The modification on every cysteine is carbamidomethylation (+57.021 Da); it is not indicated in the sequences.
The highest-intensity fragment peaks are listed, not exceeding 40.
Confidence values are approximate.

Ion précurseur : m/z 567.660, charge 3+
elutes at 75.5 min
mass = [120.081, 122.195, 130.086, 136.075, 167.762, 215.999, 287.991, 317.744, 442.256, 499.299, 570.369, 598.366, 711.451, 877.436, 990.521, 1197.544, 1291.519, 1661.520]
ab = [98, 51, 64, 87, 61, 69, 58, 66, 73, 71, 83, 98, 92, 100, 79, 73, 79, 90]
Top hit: RTLQVLLSANESTLR
Estimated probability: 90%
Also possible: -
Modifications: none | Elemental formula: C72H129N23O24 | Monoisotopic mass: 1699.9581 Da | Matched intensity: 38% | Source protein: Fumarylacetoacetase (FAH, A0A671THW5) | Organism: Sparus aurata | Precursor neutral mass: 1699.958 Da | Residues whose order the peaks leave open: R1-Q4, S8-R15
Annotated peaks: 499.299 = b4, 570.369 = a5, 598.366 = b5, 711.451 = b6, 877.436 = y8, 990.521 = y9

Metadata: The sample was obtained from Sparus aurata. Conditions of this sample: material: liver; trial: overcrowding; time: 54 days. Proteins were digested with trypsin. Spectrometer: Q Exactive.